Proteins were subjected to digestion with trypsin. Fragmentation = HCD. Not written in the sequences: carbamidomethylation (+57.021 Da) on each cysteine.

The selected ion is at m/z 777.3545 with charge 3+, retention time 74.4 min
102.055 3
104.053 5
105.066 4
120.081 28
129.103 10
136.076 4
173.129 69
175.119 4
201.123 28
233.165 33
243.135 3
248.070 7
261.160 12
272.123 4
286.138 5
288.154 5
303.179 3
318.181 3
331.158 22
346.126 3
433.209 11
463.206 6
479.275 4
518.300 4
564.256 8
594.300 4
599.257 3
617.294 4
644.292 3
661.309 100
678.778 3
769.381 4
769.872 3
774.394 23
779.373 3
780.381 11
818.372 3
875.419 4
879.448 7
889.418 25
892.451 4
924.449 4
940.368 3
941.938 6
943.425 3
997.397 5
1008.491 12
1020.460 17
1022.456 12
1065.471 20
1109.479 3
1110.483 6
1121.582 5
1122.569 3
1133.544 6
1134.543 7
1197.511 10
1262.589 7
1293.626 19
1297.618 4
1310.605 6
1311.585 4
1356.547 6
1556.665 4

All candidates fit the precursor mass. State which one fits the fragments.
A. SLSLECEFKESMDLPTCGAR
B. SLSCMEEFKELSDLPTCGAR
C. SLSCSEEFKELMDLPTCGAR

Candidate C, SLSCSEEFKELMDLPTCGAR. b and y ions matched: 14 for A, 13 for B and 21 for C.

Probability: 99%
Fragment annotation:
- immonium E, 102.055
- immonium M, 104.053
- immonium F, 120.081
- a_2, 173.129
- y_1, 175.119
- b_2, 201.123
- internal EL, 243.135
- internal SC, 248.070
- b_3, 288.154
- y_3, 303.179
- y_6^2+, 331.158
- internal SEE, 346.126
- y_4, 463.206
- internal FKEL, 518.300
- y_5, 564.256
- b_10^2+, 599.257
- y_6, 661.309
- y_13^2+, 769.381
- y_7, 774.394
- y_8, 889.418
- b_8, 940.368
- y_16^2+, 941.938
- y_9, 1020.460
- y_18^2+, 1065.471
- y_10, 1133.544
- y_10 M+1, 1134.543
- b_10, 1197.511
- y_11, 1262.589
- b_11, 1310.605
- b_13, 1556.665